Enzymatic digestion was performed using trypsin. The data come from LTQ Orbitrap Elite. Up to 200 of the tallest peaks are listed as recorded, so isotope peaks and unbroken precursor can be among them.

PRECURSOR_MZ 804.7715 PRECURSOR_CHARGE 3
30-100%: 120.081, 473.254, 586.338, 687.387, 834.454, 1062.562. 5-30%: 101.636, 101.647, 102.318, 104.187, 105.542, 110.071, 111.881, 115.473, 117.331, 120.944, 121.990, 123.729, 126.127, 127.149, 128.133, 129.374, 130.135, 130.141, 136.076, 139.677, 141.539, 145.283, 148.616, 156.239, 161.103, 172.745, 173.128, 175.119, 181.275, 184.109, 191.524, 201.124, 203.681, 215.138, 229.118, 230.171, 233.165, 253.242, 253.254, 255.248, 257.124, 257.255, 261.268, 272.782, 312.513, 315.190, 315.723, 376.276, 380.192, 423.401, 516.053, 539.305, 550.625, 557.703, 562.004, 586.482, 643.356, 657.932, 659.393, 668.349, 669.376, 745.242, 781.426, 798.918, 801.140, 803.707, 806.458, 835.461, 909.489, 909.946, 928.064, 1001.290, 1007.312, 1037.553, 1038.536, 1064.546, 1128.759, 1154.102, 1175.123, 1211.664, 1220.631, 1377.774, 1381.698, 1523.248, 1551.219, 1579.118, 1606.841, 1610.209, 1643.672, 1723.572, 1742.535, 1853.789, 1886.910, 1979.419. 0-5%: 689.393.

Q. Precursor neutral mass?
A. That works out to 2411.293 Da: (m/z − 1.00728) × 3.

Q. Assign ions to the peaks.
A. 1062.562 is b7, 687.387 is b4, 586.338 is b3, 120.081 is F immonium, 834.454 is b5, 473.254 is b2, 669.376 is b4-H2O, 539.305 is y4, 909.489 is y7, 1037.553 is y8, 806.458 is a5, 175.119 is y1, 781.426 is y6, 110.071 is H immonium, 230.171 is cleaved tag, 380.192 is internal IEH, 1220.631 is y10-NH3, 668.349 is y5, 659.393 is a4, 130.141 is reporter, 128.133 is reporter, 130.135 is reporter, 126.127 is reporter, 835.461 is b5 isotope

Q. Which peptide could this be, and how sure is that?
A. (+229.16)-NELTFLDLTVQQIEHLNR
Assignment confidence: 99%

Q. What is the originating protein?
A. UTP--glucose-1-phosphate uridylyltransferase (MGAL_10B071031, A0A8B6ET33), residues 148 to 165.

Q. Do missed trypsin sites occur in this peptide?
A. It has none.

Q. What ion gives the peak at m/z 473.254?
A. The peak at m/z 473.254 comes from b2, that is, the first 2 residues (NE), charge 1+.